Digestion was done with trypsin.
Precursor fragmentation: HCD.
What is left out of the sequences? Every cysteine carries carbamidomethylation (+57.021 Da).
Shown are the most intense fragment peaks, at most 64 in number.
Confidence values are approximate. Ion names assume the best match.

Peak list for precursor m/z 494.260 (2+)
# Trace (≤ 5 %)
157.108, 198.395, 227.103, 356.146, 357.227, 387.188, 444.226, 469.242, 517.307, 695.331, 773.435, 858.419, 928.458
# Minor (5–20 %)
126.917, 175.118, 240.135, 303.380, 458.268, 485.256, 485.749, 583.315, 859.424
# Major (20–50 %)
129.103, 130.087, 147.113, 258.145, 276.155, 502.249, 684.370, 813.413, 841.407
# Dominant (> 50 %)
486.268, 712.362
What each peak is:
147.113,y1
276.155,y2
502.249,y4
357.227,b3
486.268,b4
583.315,b5
712.362,b6
841.407,b7
129.103,y1-H2O
130.087,y1-NH3
258.145,y2-H2O
387.188,y3-H2O
469.242,b4-NH3
695.331,b6-NH3
684.370,a6
813.413,a7
485.256,precursor-H2O^2
485.749,precursor-NH3^2
227.103,internal EP
356.146,internal EPE
Possible identities:
#1 RLSEPEEK (prob. 99%)
Modified residues: none; Theoretical neutral mass: 986.5033 Da; Share of listed intensity explained: 89%; Stretches of unproven order: R1-S3